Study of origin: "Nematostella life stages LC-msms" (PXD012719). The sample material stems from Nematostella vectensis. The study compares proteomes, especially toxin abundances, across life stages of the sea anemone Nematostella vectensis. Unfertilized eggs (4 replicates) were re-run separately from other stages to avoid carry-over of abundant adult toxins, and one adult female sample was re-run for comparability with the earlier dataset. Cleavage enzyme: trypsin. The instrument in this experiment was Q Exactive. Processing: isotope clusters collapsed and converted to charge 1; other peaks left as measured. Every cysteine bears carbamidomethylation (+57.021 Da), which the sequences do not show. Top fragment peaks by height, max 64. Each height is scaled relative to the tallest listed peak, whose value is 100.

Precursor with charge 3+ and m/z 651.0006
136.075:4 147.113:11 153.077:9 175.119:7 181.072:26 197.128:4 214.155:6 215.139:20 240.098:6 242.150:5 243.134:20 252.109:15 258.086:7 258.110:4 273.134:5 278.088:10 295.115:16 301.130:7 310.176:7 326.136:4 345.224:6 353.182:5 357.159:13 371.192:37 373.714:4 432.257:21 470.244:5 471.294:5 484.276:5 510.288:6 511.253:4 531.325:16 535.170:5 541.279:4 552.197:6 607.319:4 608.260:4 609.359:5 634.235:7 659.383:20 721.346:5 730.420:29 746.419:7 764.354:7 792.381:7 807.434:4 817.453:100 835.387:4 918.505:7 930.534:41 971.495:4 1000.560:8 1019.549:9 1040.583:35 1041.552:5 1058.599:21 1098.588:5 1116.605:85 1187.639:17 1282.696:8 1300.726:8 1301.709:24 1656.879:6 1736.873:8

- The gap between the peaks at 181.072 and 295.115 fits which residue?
  Spacing 114.043 -> asparagine (N), residue mass 114.043.

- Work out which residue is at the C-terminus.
  It is lysine (K).

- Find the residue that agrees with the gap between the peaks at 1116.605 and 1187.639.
  Taking the difference yields 71.034, in agreement with alanine (A), residue mass 71.037.

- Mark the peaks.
  m/z 136.075: Imm-Y
m/z 147.113: y1
m/z 153.077: a1
m/z 181.072: b1
m/z 278.088: b2-NH3
m/z 295.115: b2
m/z 310.176: y2
m/z 326.136: b5^2
m/z 357.159: int. PCV
m/z 371.192: int. APTT
m/z 373.714: y6^2
m/z 470.244: int. PCVL
m/z 510.288: y4
m/z 535.170: b4-NH3
m/z 541.279: int. PCVLA
m/z 552.197: b4
m/z 607.319: int. PTTAHV
m/z 609.359: y5
m/z 634.235: b5-NH3
m/z 721.346: b13^2
m/z 746.419: y6
m/z 764.354: b6
m/z 817.453: y7
m/z 835.387: b7
m/z 918.505: y8
m/z 1019.549: y9
m/z 1098.588: y10-H2O
m/z 1116.605: y10
m/z 1187.639: y11
m/z 1300.726: y12
m/z 1656.879: y15

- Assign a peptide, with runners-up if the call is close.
  #1 [Carbamyl]-HNPCVLAPTTAHVSLYK	90%

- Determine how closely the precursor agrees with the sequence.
  The calculated value is m/z 651.0000, and the resulting error is +0.9 ppm.